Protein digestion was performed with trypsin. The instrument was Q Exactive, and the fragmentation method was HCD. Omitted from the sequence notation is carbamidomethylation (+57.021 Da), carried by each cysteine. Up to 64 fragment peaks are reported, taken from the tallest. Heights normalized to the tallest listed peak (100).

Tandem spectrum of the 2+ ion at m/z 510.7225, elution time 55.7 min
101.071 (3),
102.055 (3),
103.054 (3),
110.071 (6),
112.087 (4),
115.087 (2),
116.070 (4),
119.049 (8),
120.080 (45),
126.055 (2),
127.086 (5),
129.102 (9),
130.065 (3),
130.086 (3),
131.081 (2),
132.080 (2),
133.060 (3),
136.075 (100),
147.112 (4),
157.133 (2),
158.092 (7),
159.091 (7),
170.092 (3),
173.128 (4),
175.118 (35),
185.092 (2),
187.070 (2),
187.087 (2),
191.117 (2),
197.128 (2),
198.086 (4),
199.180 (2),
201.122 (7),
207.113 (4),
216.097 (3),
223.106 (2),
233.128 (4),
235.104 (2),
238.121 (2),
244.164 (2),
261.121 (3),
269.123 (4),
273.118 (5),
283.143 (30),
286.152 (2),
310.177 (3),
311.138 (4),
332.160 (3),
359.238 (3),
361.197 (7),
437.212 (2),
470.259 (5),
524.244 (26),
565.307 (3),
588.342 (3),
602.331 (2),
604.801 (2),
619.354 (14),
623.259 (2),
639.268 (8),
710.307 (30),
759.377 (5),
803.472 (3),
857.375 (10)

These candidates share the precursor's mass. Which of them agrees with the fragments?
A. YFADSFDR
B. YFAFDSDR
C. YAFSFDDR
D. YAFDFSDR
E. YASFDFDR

Answer: A
The counts of b and y ions that match are 7 for A, 5 for B, 4 for C, 5 for D and 4 for E.

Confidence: 99%
Peaks accounted for: 175.12: y1 | 437.21: y3 | 524.24: y4 | 639.27: y5 | 710.31: y6 | 857.38: y7 | 311.14: b2 | 158.09: y1-NH3 | 273.12: y2-NH3 | 283.14: a2 | 187.07: int AD | 207.11: int SF-CO | 235.10: int SF | 112.09: immonium R-NH3 | 120.08: immonium F | 136.08: immonium Y